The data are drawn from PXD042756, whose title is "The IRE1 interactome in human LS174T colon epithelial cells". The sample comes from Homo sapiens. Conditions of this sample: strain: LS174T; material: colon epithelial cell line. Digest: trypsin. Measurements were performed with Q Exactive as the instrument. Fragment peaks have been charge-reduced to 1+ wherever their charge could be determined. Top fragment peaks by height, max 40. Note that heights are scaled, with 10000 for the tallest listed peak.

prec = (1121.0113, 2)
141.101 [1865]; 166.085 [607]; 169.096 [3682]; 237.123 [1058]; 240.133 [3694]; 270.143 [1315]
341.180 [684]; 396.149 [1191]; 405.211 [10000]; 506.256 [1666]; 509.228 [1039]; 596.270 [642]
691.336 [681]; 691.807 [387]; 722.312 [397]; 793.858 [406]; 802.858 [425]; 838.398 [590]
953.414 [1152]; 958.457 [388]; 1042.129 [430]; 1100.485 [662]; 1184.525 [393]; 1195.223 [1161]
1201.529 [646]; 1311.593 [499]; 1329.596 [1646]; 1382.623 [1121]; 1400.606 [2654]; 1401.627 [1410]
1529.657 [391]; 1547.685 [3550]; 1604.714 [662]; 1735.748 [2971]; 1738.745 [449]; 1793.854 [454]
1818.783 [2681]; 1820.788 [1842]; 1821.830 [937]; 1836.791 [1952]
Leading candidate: EEHLSIEDFTQAFGMTPAAF
Confidence: near certain, 99%
Chemical formula: C101H145N23O33S | Mass error: -0.7 ppm | Intensity explained: 87% | Bonds covered: 15 of 19 | Source protein: Villin-1 (VIL1, P09327) | Residues: 790-809 | Organism: Homo sapiens | Observed mass: 2240.008 Da | Cleavage: one end was not made by the enzyme
Peaks accounted for:
141.101 [1865] PA-CO internal; 166.085 [607] y1; 169.096 [3682] PA internal; 237.123 [1058] y2; 240.133 [3694] PAA internal; 270.143 [1315] TPA internal
341.180 [684] TPAA internal; 396.149 [1191] b3; 405.211 [10000] y4; 506.256 [1666] y5; 509.228 [1039] b4; 596.270 [642] b5
691.336 [681] b6-H2O; 691.807 [387] b12-H2O++; 722.312 [397] unknown; 793.858 [406] b14-H2O++; 802.858 [425] b14++; 838.398 [590] b7
953.414 [1152] b8; 958.457 [388] unknown; 1042.129 [430] unknown; 1100.485 [662] b9; 1184.525 [393] unknown; 1195.223 [1161] unknown
1201.529 [646] b10; 1311.593 [499] b11-H2O; 1329.596 [1646] b11; 1382.623 [1121] b12-H2O; 1400.606 [2654] b12; 1401.627 [1410] unknown
1529.657 [391] b13-H2O; 1547.685 [3550] b13; 1604.714 [662] b14; 1735.748 [2971] b15; 1738.745 [449] unknown; 1793.854 [454] unknown
1818.783 [2681] b16-H2O; 1820.788 [1842] unknown; 1821.830 [937] unknown; 1836.791 [1952] b16